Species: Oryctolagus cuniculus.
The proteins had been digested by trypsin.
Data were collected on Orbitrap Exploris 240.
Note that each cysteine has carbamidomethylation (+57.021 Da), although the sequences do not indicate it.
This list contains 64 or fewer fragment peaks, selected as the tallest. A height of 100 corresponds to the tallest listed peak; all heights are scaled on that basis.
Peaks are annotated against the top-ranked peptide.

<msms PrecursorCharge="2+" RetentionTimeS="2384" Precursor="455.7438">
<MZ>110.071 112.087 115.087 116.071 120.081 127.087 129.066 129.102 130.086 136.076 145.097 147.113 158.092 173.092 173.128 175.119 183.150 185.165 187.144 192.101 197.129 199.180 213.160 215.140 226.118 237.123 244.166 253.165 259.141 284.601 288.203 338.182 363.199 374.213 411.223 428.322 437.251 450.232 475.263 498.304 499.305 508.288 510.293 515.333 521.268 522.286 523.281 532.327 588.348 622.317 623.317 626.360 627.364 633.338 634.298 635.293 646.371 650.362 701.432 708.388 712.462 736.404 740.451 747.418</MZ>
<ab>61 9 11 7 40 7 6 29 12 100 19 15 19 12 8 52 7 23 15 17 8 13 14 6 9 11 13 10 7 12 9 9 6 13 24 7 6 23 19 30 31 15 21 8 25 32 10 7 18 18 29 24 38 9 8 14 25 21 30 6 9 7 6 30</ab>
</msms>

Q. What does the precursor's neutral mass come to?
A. (m/z − 1.00728) × 2 = 909.473 Da.

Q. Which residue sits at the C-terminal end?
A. The residue is arginine (R).

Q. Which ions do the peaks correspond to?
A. 175.12: y1; 288.20: y2; 532.33: y4; 646.37: y5; 747.42: y6; 374.21: y6++; 158.09: y1-NH3; 237.12: a2; 112.09: imm R-NH3; 136.08: imm Y

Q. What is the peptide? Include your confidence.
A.
#1 YTNLMLR: 0.99
Probably co-isolated: LRLDQLTASSTR/3 at m/z 454.26, with 363.20: y3; 450.23: y4; 498.30: b4; 521.27: y5; 622.32: y6; 626.36: b5